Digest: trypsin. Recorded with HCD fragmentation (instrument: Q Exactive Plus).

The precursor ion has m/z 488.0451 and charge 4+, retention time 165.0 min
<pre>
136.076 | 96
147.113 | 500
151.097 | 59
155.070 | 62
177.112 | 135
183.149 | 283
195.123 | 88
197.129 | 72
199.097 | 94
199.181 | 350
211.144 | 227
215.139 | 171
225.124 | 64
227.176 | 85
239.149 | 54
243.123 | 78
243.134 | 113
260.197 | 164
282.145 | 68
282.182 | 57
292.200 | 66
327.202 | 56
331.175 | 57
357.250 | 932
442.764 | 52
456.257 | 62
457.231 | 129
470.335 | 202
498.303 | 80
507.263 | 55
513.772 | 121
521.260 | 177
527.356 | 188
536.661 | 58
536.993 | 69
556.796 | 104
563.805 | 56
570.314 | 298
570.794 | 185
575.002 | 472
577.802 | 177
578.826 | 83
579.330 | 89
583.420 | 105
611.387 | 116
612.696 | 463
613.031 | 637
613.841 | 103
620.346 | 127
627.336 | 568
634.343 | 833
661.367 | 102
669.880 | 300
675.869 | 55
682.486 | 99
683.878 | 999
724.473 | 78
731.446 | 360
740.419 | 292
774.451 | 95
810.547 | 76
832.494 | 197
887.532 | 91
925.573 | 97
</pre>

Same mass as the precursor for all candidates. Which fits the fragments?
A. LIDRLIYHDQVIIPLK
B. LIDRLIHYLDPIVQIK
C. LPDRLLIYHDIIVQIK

Choice A, LIDRLIYHDQVIIPLK. Counting the matched b and y ions gives 21 for A, 11 for B and 5 for C.

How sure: confident, 99%
Peaks accounted for:
- 136.076: Y immonium
- 147.113: y1+
- 183.149: int. IP-CO
- 199.181: a2+
- 211.144: int. IP
- 227.176: b2+
- 260.197: y2+
- 357.250: y3+
- 456.257: b11+++
- 470.335: y4+
- 498.303: b4+
- 536.661: y13+++
- 536.993: y13+++ M+1
- 570.314: b9++
- 575.002: y14+++
- 583.420: y5+
- 611.387: b5+
- 612.696: y15+++
- 613.031: y15+++ M+1
- 634.343: b10++
- 682.486: y6+
- 683.878: b11++
- 724.473: b6+
- 740.419: b12++
- 810.547: y7+
- 887.532: b7+
- 925.573: y8+